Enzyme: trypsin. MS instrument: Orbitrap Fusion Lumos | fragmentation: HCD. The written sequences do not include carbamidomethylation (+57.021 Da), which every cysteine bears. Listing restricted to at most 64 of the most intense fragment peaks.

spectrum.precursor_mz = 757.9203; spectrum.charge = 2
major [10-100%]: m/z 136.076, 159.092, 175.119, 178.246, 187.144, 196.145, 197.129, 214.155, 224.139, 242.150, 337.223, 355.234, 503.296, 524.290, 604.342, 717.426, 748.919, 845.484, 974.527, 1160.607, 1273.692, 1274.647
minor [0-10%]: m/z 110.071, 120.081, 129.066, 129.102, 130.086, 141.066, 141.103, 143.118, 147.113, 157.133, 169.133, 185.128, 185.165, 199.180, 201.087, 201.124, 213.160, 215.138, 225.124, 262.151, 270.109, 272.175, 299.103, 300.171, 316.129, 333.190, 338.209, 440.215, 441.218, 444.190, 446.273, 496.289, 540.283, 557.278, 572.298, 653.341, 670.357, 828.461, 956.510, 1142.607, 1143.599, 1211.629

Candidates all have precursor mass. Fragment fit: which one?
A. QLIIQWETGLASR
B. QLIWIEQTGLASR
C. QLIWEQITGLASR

Option C. Matches (b and y ions) = 10 for A, 11 for B and 14 for C.

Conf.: almost certain
Explained peaks:
m/z 157.133: internal LA-CO
m/z 159.092: W immonium
m/z 175.119: y1
m/z 185.128: internal LA
m/z 187.144: internal IT-CO
m/z 197.129: internal IT-H2O
m/z 214.155: a2
m/z 215.138: internal IT
m/z 224.139: b2-H2O
m/z 225.124: b2-NH3
m/z 242.150: b2
m/z 262.151: y2
m/z 272.175: internal IW-CO
m/z 300.171: internal IW
m/z 316.129: internal WE
m/z 333.190: y3
m/z 337.223: b3-H2O
m/z 338.209: b3-NH3
m/z 355.234: b3
m/z 444.190: internal WEQ
m/z 446.273: y4
m/z 503.296: y5
m/z 524.290: b4-NH3
m/z 572.298: y10-NH3(2+)
m/z 604.342: y6
m/z 670.357: b5
m/z 717.426: y7
m/z 748.919: precursor-H2O(2+)
m/z 828.461: y8-NH3
m/z 845.484: y8
m/z 956.510: y9-H2O
m/z 974.527: y9
m/z 1160.607: y10
m/z 1273.692: y11